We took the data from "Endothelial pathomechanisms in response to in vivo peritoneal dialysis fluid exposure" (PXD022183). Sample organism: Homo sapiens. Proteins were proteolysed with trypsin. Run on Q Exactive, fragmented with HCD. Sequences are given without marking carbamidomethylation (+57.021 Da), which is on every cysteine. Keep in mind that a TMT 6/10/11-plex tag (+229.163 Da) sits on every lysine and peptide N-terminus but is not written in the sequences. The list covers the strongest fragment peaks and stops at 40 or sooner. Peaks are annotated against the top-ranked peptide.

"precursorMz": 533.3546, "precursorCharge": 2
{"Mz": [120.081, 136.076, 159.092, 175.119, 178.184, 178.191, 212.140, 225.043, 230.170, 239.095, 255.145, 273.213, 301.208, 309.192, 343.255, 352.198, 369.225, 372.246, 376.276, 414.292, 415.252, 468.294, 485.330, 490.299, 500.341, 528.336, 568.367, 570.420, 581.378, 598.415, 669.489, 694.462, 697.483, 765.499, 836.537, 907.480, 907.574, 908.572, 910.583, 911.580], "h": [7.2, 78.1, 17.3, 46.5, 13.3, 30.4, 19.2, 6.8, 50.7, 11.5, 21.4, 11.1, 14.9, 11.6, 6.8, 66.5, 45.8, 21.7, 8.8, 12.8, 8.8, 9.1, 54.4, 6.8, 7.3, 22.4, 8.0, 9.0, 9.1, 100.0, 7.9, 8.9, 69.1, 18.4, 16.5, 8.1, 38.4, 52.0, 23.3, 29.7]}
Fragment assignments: 175.119 -> y1, 369.225 -> y3, 468.294 -> y4, 581.378 -> y5, 694.462 -> y6, 765.499 -> y7, 301.208 -> b1, 372.246 -> b2, 485.330 -> b3, 598.415 -> b4, 697.483 -> b5, 255.145 -> y2-17, 352.198 -> y3-17, 273.213 -> a1, 570.420 -> a4, 669.489 -> a5, 230.170 -> tag ion
Candidate: AALLVPPR
Match probability: 0.99
Other possibilities: none close
Modifications: only the fixed ones
Elemental formula: C47[13C]4H89N12[15N]O11
Monoisotopic mass: 1064.6909 Da
Explained intensity: 56%
Bonds covered: 6 of 7
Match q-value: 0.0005
Source protein: Plakophilin-2 (PKP2, Q99959)
Protein's organism: Homo sapiens